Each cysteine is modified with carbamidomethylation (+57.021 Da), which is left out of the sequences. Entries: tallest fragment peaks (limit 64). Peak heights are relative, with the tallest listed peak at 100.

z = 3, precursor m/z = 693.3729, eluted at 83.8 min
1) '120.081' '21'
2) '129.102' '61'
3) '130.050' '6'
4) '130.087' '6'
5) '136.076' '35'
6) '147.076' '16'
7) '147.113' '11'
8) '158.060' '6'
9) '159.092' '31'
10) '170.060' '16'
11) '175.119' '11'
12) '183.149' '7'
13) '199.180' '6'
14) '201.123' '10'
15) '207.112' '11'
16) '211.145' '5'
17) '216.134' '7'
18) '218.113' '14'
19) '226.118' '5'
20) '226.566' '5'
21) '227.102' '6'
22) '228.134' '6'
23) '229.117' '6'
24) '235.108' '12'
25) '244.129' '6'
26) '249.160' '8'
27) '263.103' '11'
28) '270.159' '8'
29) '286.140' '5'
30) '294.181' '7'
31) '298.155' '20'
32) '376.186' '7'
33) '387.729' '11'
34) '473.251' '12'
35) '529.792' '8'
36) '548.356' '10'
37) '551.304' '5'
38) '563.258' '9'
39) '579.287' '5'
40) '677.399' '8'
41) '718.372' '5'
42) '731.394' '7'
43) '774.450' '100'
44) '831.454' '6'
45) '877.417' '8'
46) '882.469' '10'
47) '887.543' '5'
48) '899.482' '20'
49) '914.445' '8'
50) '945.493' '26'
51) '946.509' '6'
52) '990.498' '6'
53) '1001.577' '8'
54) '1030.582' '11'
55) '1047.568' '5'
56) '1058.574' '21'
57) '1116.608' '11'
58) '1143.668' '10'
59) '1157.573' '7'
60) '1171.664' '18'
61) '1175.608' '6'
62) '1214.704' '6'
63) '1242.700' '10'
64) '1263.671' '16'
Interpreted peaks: 175.119 is y1 +R, 548.356 is y4 +LFL, 677.399 is y5 +E, 774.450 is y6 +P, 387.729 is y6 2+, 887.543 is y7 +I, 1001.577 is y8 +N, 1116.608 is y9 +D, 1263.671 is y10 +F, 882.469 is y15 2+, 946.509 is y16 2+ +K, 731.394 is y12-NH3 2+, 298.155 is b2-NH3, 286.140 is DVA internal, 120.081 is imm. F, 159.092 is imm. W
Rank 1: WKDVASKFDNIPELFLR
Confidence in the match: 99%
Not ruled out: none in contention
Modifications: none | Precursor error: -1.3 ppm | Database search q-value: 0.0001 | Measured neutral mass: 2077.097 Da

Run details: In terms of species, the sample is from Fervidobacterium pennivorans DSM 9078. Experimental condition: strain: DSM 9078; genome: CP003260. Protease used: trypsin. Note that the instrument was Orbitrap Exploris 480.